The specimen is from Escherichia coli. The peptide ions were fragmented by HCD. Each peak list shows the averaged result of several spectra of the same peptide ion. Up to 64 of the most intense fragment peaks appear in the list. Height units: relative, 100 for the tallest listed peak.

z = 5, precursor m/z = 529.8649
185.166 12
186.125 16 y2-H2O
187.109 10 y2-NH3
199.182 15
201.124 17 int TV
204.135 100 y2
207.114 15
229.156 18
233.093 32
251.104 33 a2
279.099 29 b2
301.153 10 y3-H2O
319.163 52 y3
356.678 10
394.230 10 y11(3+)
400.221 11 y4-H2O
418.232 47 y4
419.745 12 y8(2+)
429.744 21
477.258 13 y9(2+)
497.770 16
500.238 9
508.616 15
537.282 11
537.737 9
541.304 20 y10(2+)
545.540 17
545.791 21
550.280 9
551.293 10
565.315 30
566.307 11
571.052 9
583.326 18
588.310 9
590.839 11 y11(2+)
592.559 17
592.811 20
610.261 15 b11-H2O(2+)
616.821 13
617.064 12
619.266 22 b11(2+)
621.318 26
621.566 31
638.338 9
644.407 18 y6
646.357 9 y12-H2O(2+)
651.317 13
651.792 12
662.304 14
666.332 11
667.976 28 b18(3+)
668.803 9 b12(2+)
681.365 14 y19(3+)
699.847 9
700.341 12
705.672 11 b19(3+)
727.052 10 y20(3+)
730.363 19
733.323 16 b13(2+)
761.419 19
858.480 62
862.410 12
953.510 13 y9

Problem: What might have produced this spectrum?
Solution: YDSTHGRFDGTVEVKDGHLIVN(+0.98)GK
Posterior probability: 99%

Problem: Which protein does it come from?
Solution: Glyceraldehyde-3-phosphate dehydrogenase A (gapA, P0A9B2), residues 47 to 70.